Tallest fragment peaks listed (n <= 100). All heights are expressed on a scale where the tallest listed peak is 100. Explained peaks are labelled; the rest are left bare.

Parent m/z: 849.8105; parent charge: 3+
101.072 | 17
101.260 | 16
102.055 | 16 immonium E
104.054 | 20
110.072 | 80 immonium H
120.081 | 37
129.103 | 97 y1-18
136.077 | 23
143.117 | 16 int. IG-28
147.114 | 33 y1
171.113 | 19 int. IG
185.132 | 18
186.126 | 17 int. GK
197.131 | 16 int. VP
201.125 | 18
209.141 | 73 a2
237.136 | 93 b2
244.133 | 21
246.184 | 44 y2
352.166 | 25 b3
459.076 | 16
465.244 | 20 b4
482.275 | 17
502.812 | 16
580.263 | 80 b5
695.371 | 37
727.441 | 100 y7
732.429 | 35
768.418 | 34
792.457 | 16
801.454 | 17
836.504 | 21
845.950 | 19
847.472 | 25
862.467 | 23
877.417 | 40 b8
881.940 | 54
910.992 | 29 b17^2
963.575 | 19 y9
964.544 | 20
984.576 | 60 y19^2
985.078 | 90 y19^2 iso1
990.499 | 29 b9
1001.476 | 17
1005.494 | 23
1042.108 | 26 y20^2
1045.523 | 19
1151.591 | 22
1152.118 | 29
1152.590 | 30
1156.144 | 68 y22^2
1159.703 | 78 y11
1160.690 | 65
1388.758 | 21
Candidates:
  HVDIDPAEIGKNVPVHVPIVGDVK: 90%
Modified residues: none
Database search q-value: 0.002

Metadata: Species: Desulfofundulus sp. TPOSR. Recorded for this sample: strain: TPOSR (DSM 110707); genome: GCF_011393055.1; material: cells; treatment: methanol (20 mM) as electron donor; time: mid-exponential phase. Enzyme used for proteolysis: trypsin. Instrument: Orbitrap Exploris 480 (fragmentation by HCD).